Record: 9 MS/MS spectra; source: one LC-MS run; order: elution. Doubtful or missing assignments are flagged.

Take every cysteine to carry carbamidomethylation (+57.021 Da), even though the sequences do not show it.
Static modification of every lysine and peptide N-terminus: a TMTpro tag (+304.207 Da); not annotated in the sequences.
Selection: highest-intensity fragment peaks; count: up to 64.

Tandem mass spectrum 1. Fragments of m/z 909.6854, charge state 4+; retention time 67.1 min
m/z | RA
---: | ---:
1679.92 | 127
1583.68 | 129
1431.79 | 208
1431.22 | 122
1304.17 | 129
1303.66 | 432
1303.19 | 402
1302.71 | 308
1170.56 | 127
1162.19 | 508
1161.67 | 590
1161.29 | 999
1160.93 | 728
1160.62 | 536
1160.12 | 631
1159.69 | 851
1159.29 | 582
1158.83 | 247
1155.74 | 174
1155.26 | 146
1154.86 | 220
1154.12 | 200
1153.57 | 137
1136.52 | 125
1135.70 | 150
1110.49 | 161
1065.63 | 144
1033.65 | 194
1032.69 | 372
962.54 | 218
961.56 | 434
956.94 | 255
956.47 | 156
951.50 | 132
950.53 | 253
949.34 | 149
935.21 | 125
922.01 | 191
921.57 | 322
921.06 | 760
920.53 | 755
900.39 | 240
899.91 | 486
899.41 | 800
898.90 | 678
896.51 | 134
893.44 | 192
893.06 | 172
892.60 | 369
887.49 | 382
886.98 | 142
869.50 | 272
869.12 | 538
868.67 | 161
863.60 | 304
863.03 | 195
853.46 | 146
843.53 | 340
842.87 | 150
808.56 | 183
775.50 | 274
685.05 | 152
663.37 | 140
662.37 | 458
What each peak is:
b3: 662.37
b3 isotope: 663.37
b4: 775.50
y8: 853.46
b10++ or y20-H2O+++: 863.03
y20+++: 869.12
y21+++: 892.60
y16++: 898.90
b11++: 920.53
b12++: 949.34
y9: 950.53
y9 isotope: 951.50
y17++: 956.47
b6: 961.56
b6 isotope: 962.54
b7: 1032.69
b7 isotope: 1033.65
y10: 1110.49
b26+++: 1154.86
y20++: 1302.71
y23++: 1431.22
y14: 1583.68
Proposed sequence: GNWIGEAPYKN[+0.9840]GRPCSECPPSYGGGCR, 99%
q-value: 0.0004 | Precursor neutral mass: 3634.712 Da

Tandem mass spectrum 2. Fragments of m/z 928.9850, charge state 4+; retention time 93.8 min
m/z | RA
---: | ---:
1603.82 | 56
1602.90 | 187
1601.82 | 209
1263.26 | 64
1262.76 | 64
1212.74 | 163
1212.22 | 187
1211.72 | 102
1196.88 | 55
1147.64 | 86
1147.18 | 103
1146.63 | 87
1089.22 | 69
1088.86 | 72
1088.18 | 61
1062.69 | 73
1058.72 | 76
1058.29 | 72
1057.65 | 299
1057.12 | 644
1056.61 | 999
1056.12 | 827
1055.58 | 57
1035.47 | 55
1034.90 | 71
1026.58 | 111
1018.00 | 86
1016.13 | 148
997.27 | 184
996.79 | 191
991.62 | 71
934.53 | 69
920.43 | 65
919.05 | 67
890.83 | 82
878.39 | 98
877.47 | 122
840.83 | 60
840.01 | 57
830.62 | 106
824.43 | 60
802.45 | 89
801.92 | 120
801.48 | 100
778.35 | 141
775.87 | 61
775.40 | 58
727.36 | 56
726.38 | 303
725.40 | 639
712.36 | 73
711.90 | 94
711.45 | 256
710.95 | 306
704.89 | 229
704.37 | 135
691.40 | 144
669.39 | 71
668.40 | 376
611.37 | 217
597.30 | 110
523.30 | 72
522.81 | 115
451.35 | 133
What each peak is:
y1: 451.35
b8++: 597.30
y2: 611.37
y3: 668.40
y3 isotope: 669.39
b10++: 710.95
y4: 725.40
y4 isotope: 726.38
y12++: 801.48
y5: 824.43
b5: 830.62
b12++: 840.01
y13++: 1018.00
y7: 1026.58
b13++: 1056.12
b7: 1062.69
y15++: 1146.63
b16++: 1211.72
y12: 1601.82
y12 isotope: 1602.90
Proposed sequence: IDPTVTMMQVEEKPDVTYSDVGGCK with an M+1 precursor, 80%
Precursor neutral mass: 3711.911 Da (M+1 peak)

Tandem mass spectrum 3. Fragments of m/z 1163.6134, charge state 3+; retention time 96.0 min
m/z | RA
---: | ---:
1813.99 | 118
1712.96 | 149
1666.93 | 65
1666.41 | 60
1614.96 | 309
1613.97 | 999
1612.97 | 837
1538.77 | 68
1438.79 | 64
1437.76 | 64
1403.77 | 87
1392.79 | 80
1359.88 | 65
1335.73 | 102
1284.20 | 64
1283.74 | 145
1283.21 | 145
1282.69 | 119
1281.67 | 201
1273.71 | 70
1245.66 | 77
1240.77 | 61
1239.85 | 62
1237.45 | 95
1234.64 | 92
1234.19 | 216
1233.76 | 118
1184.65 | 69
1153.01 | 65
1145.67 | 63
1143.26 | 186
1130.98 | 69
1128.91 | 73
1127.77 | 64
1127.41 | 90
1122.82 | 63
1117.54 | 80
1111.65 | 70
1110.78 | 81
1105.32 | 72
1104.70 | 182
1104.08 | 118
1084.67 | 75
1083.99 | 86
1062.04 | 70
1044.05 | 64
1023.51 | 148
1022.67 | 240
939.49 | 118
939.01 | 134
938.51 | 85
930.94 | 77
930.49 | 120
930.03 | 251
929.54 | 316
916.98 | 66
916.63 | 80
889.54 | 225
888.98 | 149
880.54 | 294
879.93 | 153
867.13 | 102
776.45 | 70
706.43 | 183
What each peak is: no assignments
Proposed sequence: unidentified
Precursor neutral mass: 3487.818 Da

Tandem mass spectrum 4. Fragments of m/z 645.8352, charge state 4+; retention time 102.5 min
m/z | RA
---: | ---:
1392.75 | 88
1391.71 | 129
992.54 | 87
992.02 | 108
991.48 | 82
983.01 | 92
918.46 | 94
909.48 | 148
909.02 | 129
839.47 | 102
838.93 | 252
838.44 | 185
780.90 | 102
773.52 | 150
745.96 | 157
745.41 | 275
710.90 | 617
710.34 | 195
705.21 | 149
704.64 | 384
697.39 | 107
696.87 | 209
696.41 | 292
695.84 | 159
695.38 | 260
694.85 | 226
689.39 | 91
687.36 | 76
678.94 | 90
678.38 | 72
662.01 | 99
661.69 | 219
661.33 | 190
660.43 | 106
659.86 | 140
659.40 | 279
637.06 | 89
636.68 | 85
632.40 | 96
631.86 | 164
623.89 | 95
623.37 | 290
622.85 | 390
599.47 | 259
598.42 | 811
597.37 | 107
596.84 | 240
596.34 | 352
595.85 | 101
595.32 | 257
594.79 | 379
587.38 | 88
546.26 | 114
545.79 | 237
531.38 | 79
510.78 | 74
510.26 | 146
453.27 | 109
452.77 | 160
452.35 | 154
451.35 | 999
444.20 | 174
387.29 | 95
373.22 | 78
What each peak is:
y3++: 373.22
y1: 451.35
y1 isotope: 452.35
b6++: 510.78
b2: 531.38
b8-H2O++: 587.38
y7++: 594.79
b8++: 596.34
y2: 598.42
y2 isotope: 599.47
b9-H2O++: 622.85
b9++: 631.86
b3 or y8++: 659.40
b10-H2O++: 687.36
y9++: 694.85
b10++: 696.41
y3 or y10++: 745.41
b4: 773.52
y11++: 780.90
y12++: 838.44
b14-H2O++: 909.02
b15++ or a6: 991.48
b10: 1391.71
b10 isotope: 1392.75
Proposed sequence: LIQNMDATAEPCADFFK with an M+1 precursor, 99%
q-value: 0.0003 | Precursor neutral mass: 2579.312 Da (M+1 peak)

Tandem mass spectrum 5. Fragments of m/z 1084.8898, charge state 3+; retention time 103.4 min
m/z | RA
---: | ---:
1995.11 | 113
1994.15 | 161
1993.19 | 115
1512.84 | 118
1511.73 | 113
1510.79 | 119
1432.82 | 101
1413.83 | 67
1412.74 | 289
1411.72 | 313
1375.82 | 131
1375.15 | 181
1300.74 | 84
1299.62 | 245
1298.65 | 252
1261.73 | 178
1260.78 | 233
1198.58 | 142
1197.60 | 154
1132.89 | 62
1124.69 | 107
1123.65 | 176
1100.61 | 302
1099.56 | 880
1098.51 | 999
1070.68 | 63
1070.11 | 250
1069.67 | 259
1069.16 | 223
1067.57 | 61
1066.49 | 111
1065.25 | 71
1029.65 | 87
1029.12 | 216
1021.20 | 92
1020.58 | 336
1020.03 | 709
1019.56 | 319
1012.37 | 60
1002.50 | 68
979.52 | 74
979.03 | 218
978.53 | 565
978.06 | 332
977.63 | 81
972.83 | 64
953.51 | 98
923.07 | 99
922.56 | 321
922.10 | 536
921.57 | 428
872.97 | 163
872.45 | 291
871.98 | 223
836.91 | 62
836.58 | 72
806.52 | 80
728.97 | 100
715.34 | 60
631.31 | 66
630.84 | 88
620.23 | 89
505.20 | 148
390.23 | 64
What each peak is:
y3: 390.23
y4: 505.20
y5: 620.23
b9++: 630.84
b11++: 728.97
b5: 806.52
b13++: 836.58
b14++: 872.45
b15++: 921.57
b6: 953.51
b16++: 978.53
b17-H2O++: 1019.56
b7: 1066.49
b7 isotope: 1067.57
b18-H2O++: 1069.16
y9: 1098.51
y9 isotope: 1099.56
b8: 1123.65
b8 isotope: 1124.69
y10: 1197.60
y10 isotope: 1198.58
b9: 1260.78
b9 isotope: 1261.73
y11: 1298.65
y11 isotope: 1299.62
b23++: 1375.15
y12: 1411.72
y12 isotope: 1412.74
y13: 1510.79
y13 isotope: 1511.73
y18: 1993.19
y18 isotope: 1994.15
Proposed sequence: ETAEAFLGHPVTNAVITVPAYFN[+0.9840]DSQR, 98%
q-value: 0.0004 | Precursor neutral mass: 3251.648 Da

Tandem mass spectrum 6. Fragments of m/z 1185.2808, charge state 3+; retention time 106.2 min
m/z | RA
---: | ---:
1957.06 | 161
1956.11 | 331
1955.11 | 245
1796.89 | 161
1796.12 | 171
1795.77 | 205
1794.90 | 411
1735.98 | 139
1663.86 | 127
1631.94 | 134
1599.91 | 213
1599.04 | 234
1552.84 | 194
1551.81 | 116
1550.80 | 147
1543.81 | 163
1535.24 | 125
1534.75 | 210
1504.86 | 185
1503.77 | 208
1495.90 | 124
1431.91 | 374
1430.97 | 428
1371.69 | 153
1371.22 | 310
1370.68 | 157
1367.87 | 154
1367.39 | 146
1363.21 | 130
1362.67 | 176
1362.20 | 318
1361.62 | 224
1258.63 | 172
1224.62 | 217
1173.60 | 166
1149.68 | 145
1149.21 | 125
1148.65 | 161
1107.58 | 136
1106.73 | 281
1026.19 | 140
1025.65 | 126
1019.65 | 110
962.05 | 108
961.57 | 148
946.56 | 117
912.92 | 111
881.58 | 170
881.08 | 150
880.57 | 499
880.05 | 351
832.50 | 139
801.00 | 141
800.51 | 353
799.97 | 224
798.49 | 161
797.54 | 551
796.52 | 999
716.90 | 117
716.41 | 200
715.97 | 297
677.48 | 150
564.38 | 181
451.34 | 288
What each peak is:
y1: 451.34
y2: 564.38
y3: 677.48
y10++: 716.41
y12++: 800.51
b5: 832.50
y13++: 880.57
b7: 946.56
y14++: 962.05
y6: 1019.65
b8-H2O: 1025.65
y16++: 1026.19
y7: 1106.73
y7 isotope: 1107.58
y19++: 1148.65
b22++: 1224.62
b10: 1258.63
y24++: 1361.62
y10: 1431.91
b27++: 1495.90
b13: 1503.77
b13 isotope: 1504.86
y12: 1599.91
b15: 1631.94
b16: 1794.90
b16 isotope: 1795.77
Proposed sequence: LLEGDGGPNTGGMGAYCPAPQ[+0.9840]VSNDLLLK, 80%
Precursor neutral mass: 3552.821 Da

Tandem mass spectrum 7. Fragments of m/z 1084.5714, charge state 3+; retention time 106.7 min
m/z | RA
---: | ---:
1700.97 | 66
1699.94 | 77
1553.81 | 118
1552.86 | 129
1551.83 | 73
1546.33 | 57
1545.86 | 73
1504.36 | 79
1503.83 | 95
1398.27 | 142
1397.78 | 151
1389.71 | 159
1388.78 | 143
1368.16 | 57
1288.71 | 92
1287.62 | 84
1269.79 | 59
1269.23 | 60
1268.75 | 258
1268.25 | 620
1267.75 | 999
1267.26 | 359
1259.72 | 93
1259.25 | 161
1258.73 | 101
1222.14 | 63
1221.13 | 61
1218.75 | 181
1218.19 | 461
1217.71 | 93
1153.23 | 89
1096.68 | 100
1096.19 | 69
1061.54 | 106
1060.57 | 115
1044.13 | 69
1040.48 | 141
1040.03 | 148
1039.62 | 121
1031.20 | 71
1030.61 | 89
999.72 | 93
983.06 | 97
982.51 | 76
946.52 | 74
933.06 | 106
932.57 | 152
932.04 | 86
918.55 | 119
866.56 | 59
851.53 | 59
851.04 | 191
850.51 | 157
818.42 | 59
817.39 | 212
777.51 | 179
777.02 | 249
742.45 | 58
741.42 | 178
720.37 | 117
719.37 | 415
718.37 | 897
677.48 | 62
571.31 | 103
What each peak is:
y6: 718.37
y6 isotope: 719.37
b7++: 741.42
y7: 817.39
y7 isotope: 818.42
b2: 866.56
b10++: 932.04
b11++: 982.51
b12-H2O++: 1030.61
b12++: 1040.03
y9: 1060.57
b13++: 1096.19
b14++: 1153.23
b15++: 1217.71
b16++: 1267.26
y11: 1287.62
y13: 1551.83
b8: 1552.86
b8 isotope: 1553.81
b9: 1699.94
b9 isotope: 1700.97
Proposed sequence: KEPFELEAFYTNLNEVPYPDAR with an M+1 precursor, 60%
Precursor neutral mass: 3250.692 Da (M+1 peak)

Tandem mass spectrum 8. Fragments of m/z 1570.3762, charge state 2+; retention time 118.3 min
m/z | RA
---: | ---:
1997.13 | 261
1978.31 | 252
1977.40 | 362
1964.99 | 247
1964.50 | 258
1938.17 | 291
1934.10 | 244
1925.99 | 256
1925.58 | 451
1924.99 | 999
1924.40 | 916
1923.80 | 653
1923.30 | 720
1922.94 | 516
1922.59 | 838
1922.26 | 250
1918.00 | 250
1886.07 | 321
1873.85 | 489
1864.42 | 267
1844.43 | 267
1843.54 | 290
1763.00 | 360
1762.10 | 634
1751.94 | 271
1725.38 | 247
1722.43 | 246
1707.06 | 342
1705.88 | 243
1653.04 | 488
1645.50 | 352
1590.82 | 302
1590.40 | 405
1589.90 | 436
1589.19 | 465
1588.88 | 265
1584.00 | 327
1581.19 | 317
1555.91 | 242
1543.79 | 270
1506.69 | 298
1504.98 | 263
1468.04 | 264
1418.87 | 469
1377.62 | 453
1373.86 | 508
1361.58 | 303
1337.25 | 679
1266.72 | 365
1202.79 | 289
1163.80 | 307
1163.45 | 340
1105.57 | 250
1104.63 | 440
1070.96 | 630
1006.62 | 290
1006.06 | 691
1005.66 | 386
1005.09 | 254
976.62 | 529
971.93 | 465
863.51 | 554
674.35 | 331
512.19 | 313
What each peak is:
y5: 863.51
y6: 976.62
b7: 1005.66
b8: 1104.63
b8 isotope: 1105.57
y8: 1202.79
b11: 1377.62
b15-H2O: 1705.88
y14: 1762.10
y14 isotope: 1763.00
y16: 1934.10
Proposed sequence: VATAQDDVTGDGTTSNVLIIGELLK with an M+1 precursor, 80% or VATAQDDVTGDGTTSN[+0.9840]VLIIGELLK, 10%
Either deamidation, or the instrument picked a heavier isotope.
Precursor neutral mass: 3138.738 Da (M+1 peak)

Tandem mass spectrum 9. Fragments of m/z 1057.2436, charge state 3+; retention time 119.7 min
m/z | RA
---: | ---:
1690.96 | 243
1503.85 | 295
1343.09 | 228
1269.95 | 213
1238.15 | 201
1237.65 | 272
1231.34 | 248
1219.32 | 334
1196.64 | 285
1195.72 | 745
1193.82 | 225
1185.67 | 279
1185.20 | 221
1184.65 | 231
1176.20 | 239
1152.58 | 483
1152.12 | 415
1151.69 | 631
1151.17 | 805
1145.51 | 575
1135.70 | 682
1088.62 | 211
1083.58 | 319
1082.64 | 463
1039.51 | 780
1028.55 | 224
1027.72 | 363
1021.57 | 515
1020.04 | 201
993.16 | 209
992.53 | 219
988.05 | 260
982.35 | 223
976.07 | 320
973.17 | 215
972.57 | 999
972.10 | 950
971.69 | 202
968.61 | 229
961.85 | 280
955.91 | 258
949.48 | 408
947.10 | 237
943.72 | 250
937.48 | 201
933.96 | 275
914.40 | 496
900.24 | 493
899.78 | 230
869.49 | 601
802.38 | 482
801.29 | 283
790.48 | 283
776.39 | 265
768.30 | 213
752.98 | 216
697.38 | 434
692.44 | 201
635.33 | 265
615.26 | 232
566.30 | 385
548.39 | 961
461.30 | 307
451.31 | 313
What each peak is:
y1: 451.31
b2: 461.30
y2-H2O: 548.39
y2: 566.30
y3: 697.38
y4: 768.30
y12++: 776.39
y5: 869.49
y6: 968.61
b16++: 988.05
y16++: 1021.57
b7: 1027.72
b7 isotope: 1028.55
y7: 1082.64
y7 isotope: 1083.58
b19++: 1151.17
y8: 1195.72
y8 isotope: 1196.64
b21++: 1237.65
b11: 1503.85
Proposed sequence: GVPQIEVTFDIDAN[+0.9840]GILNVTAMDK, 85%
Precursor neutral mass: 3168.709 Da

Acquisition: Origin (species): Macaca mulatta. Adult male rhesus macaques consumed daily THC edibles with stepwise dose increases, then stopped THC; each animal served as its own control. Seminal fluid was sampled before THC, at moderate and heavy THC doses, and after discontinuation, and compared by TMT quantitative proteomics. Seminal fluid proteins digested on S-Trap micro with trypsin, labelled with TMTpro 18-plex in two plexes with pooled references; 2D reversed-phase fractionation (20 fractions), 140-min LC, Orbitrap Fusion SPS-MS3. Digestion protease: trypsin. The mass spectrometer used for acquisition was Orbitrap Fusion. Fragment tolerance: 0.5 m/z.